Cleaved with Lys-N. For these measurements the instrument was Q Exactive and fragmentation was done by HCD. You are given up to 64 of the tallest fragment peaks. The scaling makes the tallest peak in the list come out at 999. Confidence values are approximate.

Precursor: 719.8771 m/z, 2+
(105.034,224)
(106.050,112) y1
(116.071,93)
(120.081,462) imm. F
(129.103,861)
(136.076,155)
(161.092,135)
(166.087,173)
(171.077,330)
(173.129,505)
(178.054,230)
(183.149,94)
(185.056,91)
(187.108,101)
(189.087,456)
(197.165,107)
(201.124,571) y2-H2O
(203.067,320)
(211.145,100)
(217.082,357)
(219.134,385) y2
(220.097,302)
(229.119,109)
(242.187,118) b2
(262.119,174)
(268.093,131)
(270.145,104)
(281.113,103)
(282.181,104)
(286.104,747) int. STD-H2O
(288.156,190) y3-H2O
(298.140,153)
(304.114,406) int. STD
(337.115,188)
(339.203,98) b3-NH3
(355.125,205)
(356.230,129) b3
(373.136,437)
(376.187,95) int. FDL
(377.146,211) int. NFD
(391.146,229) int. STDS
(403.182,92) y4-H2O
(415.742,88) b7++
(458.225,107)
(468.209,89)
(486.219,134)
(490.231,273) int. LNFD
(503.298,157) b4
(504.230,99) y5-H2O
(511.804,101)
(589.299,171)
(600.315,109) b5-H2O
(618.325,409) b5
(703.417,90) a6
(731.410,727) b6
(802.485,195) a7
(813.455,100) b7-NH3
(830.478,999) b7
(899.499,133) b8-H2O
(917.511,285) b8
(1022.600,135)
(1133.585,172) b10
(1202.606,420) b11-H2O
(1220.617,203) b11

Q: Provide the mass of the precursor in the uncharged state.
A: 1437.740 Da = 2 × (m/z − 1.00728).

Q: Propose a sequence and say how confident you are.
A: KLNFDLVSTDSLS - confident

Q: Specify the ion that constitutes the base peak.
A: The identity of the m/z 830.478 peak is b7: the first 7 residues (KLNFDLV), charge 1+.

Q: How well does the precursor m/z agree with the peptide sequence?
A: Taking 719.8748 as the calculated m/z, the error equals +3.1 ppm.

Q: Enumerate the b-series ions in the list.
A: b2, b3, b4, b5, b6, b7, b8, b10 and b11.

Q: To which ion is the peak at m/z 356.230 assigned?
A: The signal at m/z 356.230 corresponds to b3, namely the first 3 residues (KLN), charge 1+.